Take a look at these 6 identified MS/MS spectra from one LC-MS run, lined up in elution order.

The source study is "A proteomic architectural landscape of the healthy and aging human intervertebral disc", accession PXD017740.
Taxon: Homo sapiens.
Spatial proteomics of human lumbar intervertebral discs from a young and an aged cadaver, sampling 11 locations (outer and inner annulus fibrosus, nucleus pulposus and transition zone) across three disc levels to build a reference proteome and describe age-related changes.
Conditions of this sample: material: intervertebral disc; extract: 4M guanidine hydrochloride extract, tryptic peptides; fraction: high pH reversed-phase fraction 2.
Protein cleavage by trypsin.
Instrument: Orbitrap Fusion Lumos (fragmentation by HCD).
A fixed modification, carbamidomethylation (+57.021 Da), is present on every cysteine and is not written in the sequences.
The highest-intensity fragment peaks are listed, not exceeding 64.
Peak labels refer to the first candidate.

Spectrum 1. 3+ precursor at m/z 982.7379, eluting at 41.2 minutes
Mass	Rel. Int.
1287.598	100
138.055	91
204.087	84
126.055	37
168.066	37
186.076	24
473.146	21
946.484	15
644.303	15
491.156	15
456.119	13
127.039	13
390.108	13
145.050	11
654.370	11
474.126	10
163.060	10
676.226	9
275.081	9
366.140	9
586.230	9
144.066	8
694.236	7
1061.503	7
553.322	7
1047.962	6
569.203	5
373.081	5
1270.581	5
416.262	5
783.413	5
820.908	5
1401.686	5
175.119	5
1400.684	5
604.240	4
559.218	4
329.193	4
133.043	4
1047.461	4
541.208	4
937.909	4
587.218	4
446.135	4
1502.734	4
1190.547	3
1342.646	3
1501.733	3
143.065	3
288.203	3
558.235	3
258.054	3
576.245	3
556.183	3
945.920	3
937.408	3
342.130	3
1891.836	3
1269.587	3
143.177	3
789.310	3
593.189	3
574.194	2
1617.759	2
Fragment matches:
1287.598 → y10
138.055 → HexNAc fragment oxonium
204.087 → HexNAc oxonium
168.066 → HexNAc-2H2O oxonium
186.076 → HexNAc-H2O oxonium
473.146 → b4-H2O
946.484 → y7
644.303 → y10^2
491.156 → b4
390.108 → b3
654.370 → y5
474.126 → b4-NH3
275.081 → b2
366.140 → HexHexNAc oxonium
586.230 → b5-H2O
144.066 → HexNAc fragment oxonium
1061.503 → y8
553.322 → y4
1047.962 → Y1^2 M+1
373.081 → b3-NH3
1270.581 → y10-NH3
416.262 → y3
783.413 → y6
1401.686 → y11 M+1
175.119 → y1
1400.684 → y11
604.240 → b5
133.043 → a1
1047.461 → Y1^2
587.218 → b5-NH3
1502.734 → y12 M+1
1190.547 → y9
1501.733 → y12
288.203 → y2
258.054 → b2-NH3
576.245 → a5
945.920 → Y0^2
342.130 → internal PED
1269.587 → y10-H2O
Putative peptide: CN[Glycan:HexNAc2Hex4]DTIPEDYETHQLR with an M+1 precursor, probable

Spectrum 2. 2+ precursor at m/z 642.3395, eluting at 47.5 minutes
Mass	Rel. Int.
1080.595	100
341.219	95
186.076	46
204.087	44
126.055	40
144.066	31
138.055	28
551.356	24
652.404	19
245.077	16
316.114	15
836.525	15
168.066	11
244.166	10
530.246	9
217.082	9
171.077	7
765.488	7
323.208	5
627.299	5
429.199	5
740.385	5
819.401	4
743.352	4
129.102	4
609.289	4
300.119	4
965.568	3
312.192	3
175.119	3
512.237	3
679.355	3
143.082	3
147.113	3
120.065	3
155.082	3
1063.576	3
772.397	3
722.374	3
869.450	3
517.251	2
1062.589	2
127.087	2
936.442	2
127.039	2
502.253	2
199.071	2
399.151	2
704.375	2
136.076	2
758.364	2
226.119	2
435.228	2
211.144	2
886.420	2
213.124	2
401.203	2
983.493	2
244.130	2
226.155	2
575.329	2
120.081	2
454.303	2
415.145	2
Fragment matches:
1080.595 → Y0
341.219 → y3
186.076 → HexNAc-H2O oxonium
204.087 → HexNAc oxonium
144.066 → HexNAc fragment oxonium
138.055 → HexNAc fragment oxonium
551.356 → y5
652.404 → y6
245.077 → b2
316.114 → b3
836.525 → y8
168.066 → HexNAc-2H2O oxonium
244.166 → y2
530.246 → b5
217.082 → a2
765.488 → y7
323.208 → y3-H2O
627.299 → b6
429.199 → b4
740.385 → b7
129.102 → y1-H2O
609.289 → b6-H2O
965.568 → y9
312.192 → internal ITP
512.237 → b5-H2O
147.113 → y1
722.374 → b7-H2O
502.253 → a5
211.144 → internal PL
401.203 → a4
226.155 → y2-H2O
454.303 → y4
Putative peptide: DEAIT[Glycan:O-HexNAc1]PLPPK, probable

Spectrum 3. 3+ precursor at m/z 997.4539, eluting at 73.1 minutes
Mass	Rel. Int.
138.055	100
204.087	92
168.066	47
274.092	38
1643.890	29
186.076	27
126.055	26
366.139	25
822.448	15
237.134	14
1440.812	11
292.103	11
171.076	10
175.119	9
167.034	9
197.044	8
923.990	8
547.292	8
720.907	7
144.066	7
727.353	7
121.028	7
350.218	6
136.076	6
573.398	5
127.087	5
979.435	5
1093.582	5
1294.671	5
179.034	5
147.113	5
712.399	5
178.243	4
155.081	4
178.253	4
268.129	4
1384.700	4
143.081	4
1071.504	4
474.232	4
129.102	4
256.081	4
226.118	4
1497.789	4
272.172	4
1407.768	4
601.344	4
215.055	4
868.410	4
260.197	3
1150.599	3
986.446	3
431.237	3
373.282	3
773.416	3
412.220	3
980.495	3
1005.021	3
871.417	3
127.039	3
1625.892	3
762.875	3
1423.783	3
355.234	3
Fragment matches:
138.055 → HexNAc fragment oxonium
204.087 → HexNAc oxonium
168.066 → HexNAc-2H2O oxonium
274.092 → NeuAc-H2O oxonium
1643.890 → Y1
186.076 → HexNAc-H2O oxonium
366.139 → HexHexNAc oxonium
822.448 → Y1^2
237.134 → b2
1440.812 → Y0
292.103 → NeuAc oxonium
923.990 → Y2^2
547.292 → b5-H2O
720.907 → Y0^2
144.066 → HexNAc fragment oxonium
350.218 → b3
573.398 → y5
147.113 → y1
129.102 → y1-H2O
868.410 → b8
260.197 → y2
373.282 → y3
1005.021 → Y3^2
Putative peptide: VHIN[Glycan:HexNAc3Hex4NeuAc1]TTSDSILLK with an M+1 precursor, probable

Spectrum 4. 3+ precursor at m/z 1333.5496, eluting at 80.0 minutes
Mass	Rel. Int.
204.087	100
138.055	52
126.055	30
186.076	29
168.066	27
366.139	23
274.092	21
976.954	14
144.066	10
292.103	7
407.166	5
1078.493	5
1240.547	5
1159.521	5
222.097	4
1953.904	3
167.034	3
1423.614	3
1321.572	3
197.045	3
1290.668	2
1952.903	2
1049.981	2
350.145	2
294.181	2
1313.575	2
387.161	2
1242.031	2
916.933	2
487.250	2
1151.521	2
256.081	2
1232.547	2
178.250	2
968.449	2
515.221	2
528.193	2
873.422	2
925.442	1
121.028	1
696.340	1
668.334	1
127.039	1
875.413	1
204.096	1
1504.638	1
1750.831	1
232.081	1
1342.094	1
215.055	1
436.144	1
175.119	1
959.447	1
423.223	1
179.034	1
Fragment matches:
204.087 → HexNAc oxonium
138.055 → HexNAc fragment oxonium
186.076 → HexNAc-H2O oxonium
168.066 → HexNAc-2H2O oxonium
366.139 → HexHexNAc oxonium
274.092 → NeuAc-H2O oxonium
976.954 → Y1^2
144.066 → HexNAc fragment oxonium
292.103 → NeuAc oxonium
1078.493 → Y2^2
1240.547 → Y4^2
1159.521 → Y3^2
1953.904 → Y1 M+1
1321.572 → Y5^2
1952.903 → Y1
1049.981 → Y1+Fuc^2
294.181 → y2
387.161 → b3
1151.521 → Y2+Fuc^2
515.221 → b4
528.193 → Hex2HexNAc oxonium
925.442 → y8
696.340 → y5
875.413 → Y0^2
423.223 → y3
Putative peptide: DRDQPNVSAACLEFK with an N-glycan of about 2247 Da, composition not settled, taking the precursor as the M+2 isotope peak, probable

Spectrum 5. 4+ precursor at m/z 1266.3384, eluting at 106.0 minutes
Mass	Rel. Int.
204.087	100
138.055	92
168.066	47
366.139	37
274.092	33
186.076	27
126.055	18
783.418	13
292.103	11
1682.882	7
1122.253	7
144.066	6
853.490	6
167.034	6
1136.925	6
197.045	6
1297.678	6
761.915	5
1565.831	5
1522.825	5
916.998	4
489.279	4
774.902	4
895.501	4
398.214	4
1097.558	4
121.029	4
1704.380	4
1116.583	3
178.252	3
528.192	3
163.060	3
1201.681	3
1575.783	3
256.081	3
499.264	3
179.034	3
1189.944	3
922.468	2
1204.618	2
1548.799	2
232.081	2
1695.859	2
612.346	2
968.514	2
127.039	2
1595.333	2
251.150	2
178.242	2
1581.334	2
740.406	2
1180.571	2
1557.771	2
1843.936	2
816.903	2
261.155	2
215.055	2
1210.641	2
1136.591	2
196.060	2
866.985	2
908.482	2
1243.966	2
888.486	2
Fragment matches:
204.087 → HexNAc oxonium
138.055 → HexNAc fragment oxonium
168.066 → HexNAc-2H2O oxonium
366.139 → HexHexNAc oxonium
186.076 → HexNAc-H2O oxonium
1682.882 → Y1^2
1122.253 → Y1^3
144.066 → HexNAc fragment oxonium
853.490 → y7
1297.678 → y11
761.915 → y13^2
1522.825 → y13
895.501 → y16^2
398.214 → y3
1097.558 → y9
528.192 → Hex2HexNAc oxonium
499.264 → y4
1189.944 → Y2^3
612.346 → y5
968.514 → y8
251.150 → b2
1581.334 → Y0^2
740.406 → y6
261.155 → y2
1210.641 → y10
866.985 → y15^2
1243.966 → Y3^3
888.486 → b24^3
Putative peptide: LHINHNNLTESVGPLPKSLEDLQLTHNK plus an N-glycan near 1899 Da; its composition is open, taking the precursor as the M+2 isotope peak, probable

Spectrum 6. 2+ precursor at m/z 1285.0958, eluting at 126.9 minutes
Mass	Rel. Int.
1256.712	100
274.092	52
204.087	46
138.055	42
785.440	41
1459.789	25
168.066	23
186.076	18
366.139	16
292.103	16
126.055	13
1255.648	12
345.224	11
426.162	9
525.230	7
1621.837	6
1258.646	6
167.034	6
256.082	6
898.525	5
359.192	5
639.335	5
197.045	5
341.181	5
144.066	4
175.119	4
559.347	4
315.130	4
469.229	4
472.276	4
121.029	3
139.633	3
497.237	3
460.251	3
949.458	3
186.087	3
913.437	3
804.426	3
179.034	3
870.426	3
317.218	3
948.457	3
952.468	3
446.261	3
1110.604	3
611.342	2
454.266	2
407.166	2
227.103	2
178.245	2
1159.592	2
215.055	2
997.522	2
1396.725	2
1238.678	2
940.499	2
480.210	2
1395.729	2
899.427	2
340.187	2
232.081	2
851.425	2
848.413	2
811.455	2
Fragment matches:
1256.712 → Y0
274.092 → NeuAc-H2O oxonium
204.087 → HexNAc oxonium
138.055 → HexNAc fragment oxonium
785.440 → y7
1459.789 → Y1
168.066 → HexNAc-2H2O oxonium
186.076 → HexNAc-H2O oxonium
366.139 → HexHexNAc oxonium
292.103 → NeuAc oxonium
898.525 → y8
359.192 → b4
639.335 → internal PEIEGI
341.181 → b4-H2O
144.066 → HexNAc fragment oxonium
559.347 → y5
469.229 → internal PEIE
472.276 → b5
317.218 → y3
446.261 → y4
1110.604 → b11
454.266 → b5-H2O
227.103 → internal PE
997.522 → b10
940.499 → b9
340.187 → internal IPE
811.455 → b8
Putative peptide: SATVIPEIEGIK, carrying O-linked sugar of composition HexNAc2Hex2NeuAc2 (+1312.455 Da) at an undetermined site, probable